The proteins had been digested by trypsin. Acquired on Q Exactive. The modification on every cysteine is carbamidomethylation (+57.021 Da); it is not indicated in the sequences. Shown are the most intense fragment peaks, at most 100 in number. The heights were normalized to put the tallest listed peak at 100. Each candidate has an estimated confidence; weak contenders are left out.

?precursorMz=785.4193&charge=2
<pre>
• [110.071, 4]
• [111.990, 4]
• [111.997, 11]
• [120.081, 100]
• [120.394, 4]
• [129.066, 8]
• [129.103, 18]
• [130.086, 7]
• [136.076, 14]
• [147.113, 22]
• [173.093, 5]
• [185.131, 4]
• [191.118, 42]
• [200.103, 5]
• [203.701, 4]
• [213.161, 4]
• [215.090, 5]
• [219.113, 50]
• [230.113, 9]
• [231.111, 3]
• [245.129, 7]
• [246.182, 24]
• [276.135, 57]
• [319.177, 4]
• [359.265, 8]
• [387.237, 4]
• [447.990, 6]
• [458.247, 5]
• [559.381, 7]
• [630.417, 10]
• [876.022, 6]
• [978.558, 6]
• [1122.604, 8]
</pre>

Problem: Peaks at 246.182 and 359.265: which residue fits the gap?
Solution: That is a gap of 113.083, so it matches leucine or isoleucine (L/I) (residue mass 113.084).

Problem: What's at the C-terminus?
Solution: It is lysine (K).

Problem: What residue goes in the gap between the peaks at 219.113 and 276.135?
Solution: Gap 57.022: glycine (G), residue mass 57.021.

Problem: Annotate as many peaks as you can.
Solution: 147.113 [y1], 246.182 [y2], 359.265 [y3], 559.381 [y5], 630.417 [y6], 978.558 [y9], 1122.604 [y11], 219.113 [b2], 276.135 [b3], 129.103 [y1-H2O], 130.086 [y1-NH3], 191.118 [a2], 129.066 [int. AG], 173.093 [int. AT], 200.103 [int. AGA], 213.161 [int. IV], 230.113 [int. GAT], 120.081 [imm. F], 136.076 [imm. Y]

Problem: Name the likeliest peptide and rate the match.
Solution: FAGATGSYNAASLIVK [almost certain]

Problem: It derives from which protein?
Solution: Adenylosuccinate lyase (TPE_1779, S6A0M5, Treponema pedis), residues 207 to 222.

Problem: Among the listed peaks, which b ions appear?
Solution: b2 and b3.

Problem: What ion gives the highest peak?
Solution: You are looking at imm. F at m/z 120.081, which corresponds to the immonium ion of phenylalanine.

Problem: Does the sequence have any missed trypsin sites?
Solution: No, none.